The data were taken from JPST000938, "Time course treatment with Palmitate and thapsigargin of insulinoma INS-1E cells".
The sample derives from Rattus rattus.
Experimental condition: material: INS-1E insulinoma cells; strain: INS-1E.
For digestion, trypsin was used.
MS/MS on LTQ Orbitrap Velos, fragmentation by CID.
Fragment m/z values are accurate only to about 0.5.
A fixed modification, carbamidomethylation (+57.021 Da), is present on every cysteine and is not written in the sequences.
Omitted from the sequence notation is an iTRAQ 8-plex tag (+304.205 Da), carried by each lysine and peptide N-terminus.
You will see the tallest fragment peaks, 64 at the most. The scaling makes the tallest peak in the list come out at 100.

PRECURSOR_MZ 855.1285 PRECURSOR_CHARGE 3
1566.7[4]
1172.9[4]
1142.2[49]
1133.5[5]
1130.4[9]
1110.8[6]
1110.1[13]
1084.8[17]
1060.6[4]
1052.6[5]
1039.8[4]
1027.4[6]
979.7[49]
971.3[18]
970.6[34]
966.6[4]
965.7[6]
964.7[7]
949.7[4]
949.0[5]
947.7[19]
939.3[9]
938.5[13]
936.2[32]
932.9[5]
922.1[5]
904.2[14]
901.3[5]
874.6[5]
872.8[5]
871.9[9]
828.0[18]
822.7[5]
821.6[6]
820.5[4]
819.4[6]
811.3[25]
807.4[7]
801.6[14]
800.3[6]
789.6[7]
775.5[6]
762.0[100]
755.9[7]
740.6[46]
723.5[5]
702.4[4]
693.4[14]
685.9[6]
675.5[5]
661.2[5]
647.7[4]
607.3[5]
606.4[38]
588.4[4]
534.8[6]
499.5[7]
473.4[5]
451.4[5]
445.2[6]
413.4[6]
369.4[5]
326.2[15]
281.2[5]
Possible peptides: {"KFLALM[Oxidation]REEGASPLDFD": "99%"}
Modifications: oxidation on M6
Error: +0.9 ppm
Matched intensity: 48%
Bond coverage: 7 of 16
Peak identities:
1566.7[4] y14
1172.9[4] ?
1142.2[49] b15(2+)
1133.5[5] ?
1130.4[9] ?
1110.8[6] ?
1110.1[13] ?
1084.8[17] b14(2+)
1060.6[4] ?
1052.6[5] ?
1039.8[4] ?
1027.4[6] ?
979.7[49] b12(2+)
971.3[18] ?
970.6[34] b12-H2O(2+)
966.6[4] ?
965.7[6] ?
964.7[7] ?
949.7[4] ?
949.0[5] ?
947.7[19] ?
939.3[9] ?
938.5[13] ?
936.2[32] b11(2+)
932.9[5] ?
922.1[5] ?
904.2[14] ?
901.3[5] ?
874.6[5] ?
872.8[5] ?
871.9[9] b9(2+)
828.0[18] ?
822.7[5] ?
821.6[6] ?
820.5[4] ?
819.4[6] ?
811.3[25] ?
807.4[7] ?
801.6[14] ?
800.3[6] ?
789.6[7] ?
775.5[6] ?
762.0[100] b15(3+)
755.9[7] ?
740.6[46] ?
723.5[5] ?
702.4[4] ?
693.4[14] y6
685.9[6] ?
675.5[5] ?
661.2[5] ?
647.7[4] ?
607.3[5] y5 13C
606.4[38] y5
588.4[4] y5-H2O
534.8[6] ?
499.5[7] b3(2+)
473.4[5] ?
451.4[5] ?
445.2[6] ?
413.4[6] ?
369.4[5] b1(2+)
326.2[15] ?
281.2[5] y2